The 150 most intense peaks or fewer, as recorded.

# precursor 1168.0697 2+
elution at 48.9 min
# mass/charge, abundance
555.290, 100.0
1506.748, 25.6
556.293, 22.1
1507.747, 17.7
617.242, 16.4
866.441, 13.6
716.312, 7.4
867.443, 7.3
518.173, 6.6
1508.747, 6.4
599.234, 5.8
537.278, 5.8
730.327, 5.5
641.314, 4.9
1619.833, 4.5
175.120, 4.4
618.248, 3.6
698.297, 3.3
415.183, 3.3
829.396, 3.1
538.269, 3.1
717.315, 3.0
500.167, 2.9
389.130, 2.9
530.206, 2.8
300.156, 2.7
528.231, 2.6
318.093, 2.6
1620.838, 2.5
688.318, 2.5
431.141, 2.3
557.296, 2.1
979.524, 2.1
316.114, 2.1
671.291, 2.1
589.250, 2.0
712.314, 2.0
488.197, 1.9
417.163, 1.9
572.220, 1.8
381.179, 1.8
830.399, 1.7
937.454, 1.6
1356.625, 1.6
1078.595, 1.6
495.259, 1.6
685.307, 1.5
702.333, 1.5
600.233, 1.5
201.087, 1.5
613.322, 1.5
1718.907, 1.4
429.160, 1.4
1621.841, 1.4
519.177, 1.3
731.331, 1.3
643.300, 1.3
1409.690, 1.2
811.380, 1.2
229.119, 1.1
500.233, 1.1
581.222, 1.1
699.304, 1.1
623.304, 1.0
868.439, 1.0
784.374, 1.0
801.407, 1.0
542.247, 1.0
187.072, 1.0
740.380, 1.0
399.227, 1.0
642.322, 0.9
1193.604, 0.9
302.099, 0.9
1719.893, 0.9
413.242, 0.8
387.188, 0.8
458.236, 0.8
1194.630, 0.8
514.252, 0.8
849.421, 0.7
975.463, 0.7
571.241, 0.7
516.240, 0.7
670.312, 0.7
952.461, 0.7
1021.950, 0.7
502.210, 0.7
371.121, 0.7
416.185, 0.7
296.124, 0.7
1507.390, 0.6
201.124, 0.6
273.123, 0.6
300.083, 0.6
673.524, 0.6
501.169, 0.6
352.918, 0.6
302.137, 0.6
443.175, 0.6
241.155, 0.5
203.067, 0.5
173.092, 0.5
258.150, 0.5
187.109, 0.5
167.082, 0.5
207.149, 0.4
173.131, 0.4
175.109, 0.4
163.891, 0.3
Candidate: VSDDAEVIPSEDVIPVDPPADR
Probability correct: 99%
Modifications: none | Calculated mass: 2334.1227 Da | Precursor mass error: +0.9 ppm | Matched intensity: 85% | Source protein: Large ribosomal subunit protein mL46 (FUG_LOCUS103973, A0A4E9DUR4) | Residues: 211-232 | Protein's organism: Gibberella zeae | Measured neutral mass: 2334.125 Da
Identified fragments:
y5	555.290
y14	1506.748
y5 iso1	556.293
y14 iso1	1507.747
b6	617.242
y8	866.441
b7	716.312
y8 iso1	867.443
y14 iso2	1508.747
b6-H2O	599.234
y5-H2O	537.278
int(PSEDVI)	641.314
y15	1619.833
y1	175.120
b6 iso1	618.248
b7-H2O	698.297
int(DAEV)	415.183
b8	829.396
y5-NH3	538.269
b7 iso1	717.315
int(SDDA)	389.130
int(AEV)	300.156
int(PSEDV)	528.231
int(SDD)	318.093
y15 iso1	1620.838
a7	688.318
int(DDAE)	431.141
y5 iso2	557.296
y9	979.524
int(DAE)	316.114
a6	589.250
b5	488.197
b4	417.163
int(DPPA)	381.179
b8 iso1	830.399
b13	1356.625
y10	1078.595
b6-H2O iso1	600.233
int(AE)	201.087
y16	1718.907
int(PSED)	429.160
y15 iso2	1621.841
y13	1409.690
b8-H2O	811.380
int(EV)	229.119
b7-H2O iso1	699.304
y8 iso2	868.439
a8	801.407
int(DA)	187.072
int(PSEDVI) iso1	642.322
int(DDA)	302.099
int(AEVI)	413.242
y4	458.236
y8-NH3	849.421
y6	670.312
int(DAEV) iso1	416.185
int(EV-CO)	201.124
y2-NH3	273.123
int(SDD-H2O)	300.083
b3	302.137
int(SD)	203.067
int(AE-CO)	173.092
b2	187.109

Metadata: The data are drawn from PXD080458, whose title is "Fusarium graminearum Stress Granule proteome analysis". This one is from Fusarium graminearum. Enzymatic digestion was performed using trypsin. Recorded on Q Exactive.